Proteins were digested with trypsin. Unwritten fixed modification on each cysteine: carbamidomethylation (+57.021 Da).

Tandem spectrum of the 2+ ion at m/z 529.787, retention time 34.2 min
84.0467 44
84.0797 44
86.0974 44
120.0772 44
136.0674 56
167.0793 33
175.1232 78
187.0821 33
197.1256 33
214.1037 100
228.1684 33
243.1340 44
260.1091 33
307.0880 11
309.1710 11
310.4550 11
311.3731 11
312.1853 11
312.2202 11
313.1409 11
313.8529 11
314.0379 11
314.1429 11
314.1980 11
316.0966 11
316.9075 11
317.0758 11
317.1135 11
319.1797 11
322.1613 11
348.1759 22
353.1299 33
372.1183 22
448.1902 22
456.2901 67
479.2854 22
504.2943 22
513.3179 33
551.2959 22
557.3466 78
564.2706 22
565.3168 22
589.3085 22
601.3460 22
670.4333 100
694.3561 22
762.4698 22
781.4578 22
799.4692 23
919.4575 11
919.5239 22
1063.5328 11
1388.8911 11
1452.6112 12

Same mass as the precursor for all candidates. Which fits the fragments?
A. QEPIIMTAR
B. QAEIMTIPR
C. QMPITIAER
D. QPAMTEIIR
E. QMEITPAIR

Selected: E, QMEITPAIR. The b and y ions that match come to 1 for A, 2 for B, 4 for C, 1 for D and 6 for E.

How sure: 99%
Peak labels:
mz,ion
84.0467,imm E-18
86.0974,imm L/I
175.1232,y1
260.1091,b2
372.1183,b3-17
456.2901,y4
557.3466,y5
670.4333,y6
781.4578,y7-18
799.4692,y7